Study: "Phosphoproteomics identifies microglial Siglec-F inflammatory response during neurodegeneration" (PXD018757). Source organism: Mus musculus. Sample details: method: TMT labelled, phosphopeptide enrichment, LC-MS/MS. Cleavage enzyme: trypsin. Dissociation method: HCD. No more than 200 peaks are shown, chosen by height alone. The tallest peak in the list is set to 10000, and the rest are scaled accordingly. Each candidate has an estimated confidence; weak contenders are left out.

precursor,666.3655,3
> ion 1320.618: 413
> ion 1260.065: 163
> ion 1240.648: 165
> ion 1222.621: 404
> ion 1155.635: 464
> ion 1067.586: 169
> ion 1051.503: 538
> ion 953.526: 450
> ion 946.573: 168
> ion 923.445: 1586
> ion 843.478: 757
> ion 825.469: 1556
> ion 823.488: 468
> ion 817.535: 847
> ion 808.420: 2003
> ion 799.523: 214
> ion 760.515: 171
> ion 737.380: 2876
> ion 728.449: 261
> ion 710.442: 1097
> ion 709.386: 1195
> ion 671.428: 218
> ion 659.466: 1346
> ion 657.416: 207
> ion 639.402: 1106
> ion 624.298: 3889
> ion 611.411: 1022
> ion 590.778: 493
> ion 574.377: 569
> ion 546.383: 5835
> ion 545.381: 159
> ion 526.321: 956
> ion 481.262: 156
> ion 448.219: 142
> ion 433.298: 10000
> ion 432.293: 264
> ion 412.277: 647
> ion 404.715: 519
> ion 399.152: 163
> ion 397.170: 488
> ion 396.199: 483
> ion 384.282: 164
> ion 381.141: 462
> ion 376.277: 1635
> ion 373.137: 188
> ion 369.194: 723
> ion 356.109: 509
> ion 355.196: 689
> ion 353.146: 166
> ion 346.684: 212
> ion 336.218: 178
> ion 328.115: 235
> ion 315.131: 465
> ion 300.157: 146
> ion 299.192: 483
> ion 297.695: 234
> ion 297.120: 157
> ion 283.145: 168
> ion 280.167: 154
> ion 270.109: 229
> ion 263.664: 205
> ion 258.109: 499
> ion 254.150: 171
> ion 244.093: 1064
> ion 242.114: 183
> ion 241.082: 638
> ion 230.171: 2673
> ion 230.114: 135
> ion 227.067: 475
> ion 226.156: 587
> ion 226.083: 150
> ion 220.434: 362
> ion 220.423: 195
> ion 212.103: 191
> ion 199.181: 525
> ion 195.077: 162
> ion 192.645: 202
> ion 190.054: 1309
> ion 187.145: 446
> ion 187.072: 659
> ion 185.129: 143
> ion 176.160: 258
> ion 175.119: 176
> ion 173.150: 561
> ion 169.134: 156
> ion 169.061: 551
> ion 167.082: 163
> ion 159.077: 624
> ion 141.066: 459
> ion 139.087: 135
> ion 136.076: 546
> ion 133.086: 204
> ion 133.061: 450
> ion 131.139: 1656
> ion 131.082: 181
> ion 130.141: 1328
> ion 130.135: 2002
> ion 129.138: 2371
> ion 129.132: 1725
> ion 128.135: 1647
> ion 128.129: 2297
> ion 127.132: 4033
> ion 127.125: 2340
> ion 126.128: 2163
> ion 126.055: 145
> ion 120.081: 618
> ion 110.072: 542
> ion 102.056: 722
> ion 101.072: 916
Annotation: [(101.072, "Q immonium"), (102.056, "E immonium"), (126.128, "reporter"), (127.125, "reporter"), (127.132, "reporter"), (128.129, "reporter"), (128.135, "reporter"), (129.132, "reporter"), (129.138, "reporter"), (130.135, "reporter"), (130.141, "reporter"), (131.082, "internal-GT-CO"), (131.139, "reporter"), (141.066, "internal-GT-H2O"), (159.077, "internal-GT"), (185.129, "internal-IA"), (187.072, "internal-AD"), (230.114, "internal-QE-CO"), (230.171, "tag ion"), (244.093, "internal-DQ"), (258.109, "internal-QE"), (300.157, "internal-IAD"), (315.131, "internal-ADQ"), (373.137, "internal-DQE"), (376.277, "y1"), (397.170, "b1"), (412.277, "b2-H3PO4"), (433.298, "y2"), (526.321, "b3-H3PO4"), (546.383, "y3"), (624.298, "b3"), (639.402, "b4-H3PO4"), (659.466, "y4"), (709.386, "a4"), (710.442, "b5-H3PO4"), (737.380, "b4"), (760.515, "y5"), (799.523, "y6-H2O"), (808.420, "b5"), (817.535, "y6"), (825.469, "b6-H3PO4"), (923.445, "b6"), (946.573, "y7"), (953.526, "b7-H3PO4"), (1051.503, "b7"), (1240.648, "b10-H3PO4"), (1320.618, "b10-H2O")]
Rank 1: [+229.1629]-S[+79.9663]LNIADQEGTLLGK[+229.1629] 99%
PTMs: a TMT 6/10/11-plex tag on the N-terminus, phosphorylation on S1 and a TMT 6/10/11-plex tag on K14; Formula: C78[13C]8H148N19[15N]2O30P; Calculated mass: 1996.0648 Da; Mass error: +5.0 ppm; Explained intensity: 76%; Bonds covered: 12 of 13; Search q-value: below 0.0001; Protein's organism: Mus musculus; Neutral mass: 1996.075 Da